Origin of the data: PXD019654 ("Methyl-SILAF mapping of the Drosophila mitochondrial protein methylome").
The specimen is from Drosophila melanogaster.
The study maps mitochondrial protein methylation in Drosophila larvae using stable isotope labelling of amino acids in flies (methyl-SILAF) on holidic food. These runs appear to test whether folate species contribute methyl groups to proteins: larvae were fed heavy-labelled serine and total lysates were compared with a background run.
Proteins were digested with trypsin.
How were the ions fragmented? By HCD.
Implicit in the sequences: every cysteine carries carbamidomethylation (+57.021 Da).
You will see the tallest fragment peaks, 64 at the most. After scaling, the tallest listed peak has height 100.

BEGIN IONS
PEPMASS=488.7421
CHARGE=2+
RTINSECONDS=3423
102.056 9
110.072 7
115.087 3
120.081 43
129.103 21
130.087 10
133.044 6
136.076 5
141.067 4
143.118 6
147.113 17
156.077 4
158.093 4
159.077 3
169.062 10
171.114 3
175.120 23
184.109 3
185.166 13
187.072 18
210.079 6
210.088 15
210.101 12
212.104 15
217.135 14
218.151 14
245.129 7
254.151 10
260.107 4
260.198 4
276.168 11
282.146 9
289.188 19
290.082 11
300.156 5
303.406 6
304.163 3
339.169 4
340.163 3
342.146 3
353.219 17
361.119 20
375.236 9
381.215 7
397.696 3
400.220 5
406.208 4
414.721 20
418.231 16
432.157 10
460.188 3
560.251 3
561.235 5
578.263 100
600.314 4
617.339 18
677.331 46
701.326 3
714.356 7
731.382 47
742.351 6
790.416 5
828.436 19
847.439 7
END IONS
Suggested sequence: EGLVCEAAK (0.99)
Modifications: only the fixed ones; Calculated monoisotopic mass: 975.4695 Da; Error: +0.1 ppm; Share of listed intensity explained: 52%; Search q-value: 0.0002; Protein match: Multifunctional fusion protein (P5CDh1, Q8T3P0); Position in protein: 377-385; Measured neutral mass: 975.470 Da
Fragment assignments: 147.113 is y1, 218.151 is y2, 289.188 is y3, 418.231 is y4, 578.263 is y5, 677.331 is y6, 339.169 is y6++, 790.416 is y7, 847.439 is y8, 187.072 is b2, 300.156 is b3, 129.103 is y1-H2O, 130.087 is y1-NH3, 400.220 is y4-H2O, 560.251 is y5-H2O, 561.235 is y5-NH3, 169.062 is b2-H2O, 282.146 is b3-H2O, 381.215 is b4-H2O, 102.056 is a1, 159.077 is a2, 143.118 is int GL-CO, 171.114 is int GL, 260.107 is int VC, 290.082 is int CE, 361.119 is int CEA, 432.157 is int CEAA, 460.188 is int VCEA, 133.044 is imm C(cam)
Another precursor seems to contribute: FPNQNVTR, charge 2, m/z 488.26; its peaks: 175.120 is y1, 245.129 is b2, 276.168 is y2, 375.236 is y3, 617.339 is y5, 731.382 is y6, 828.436 is y7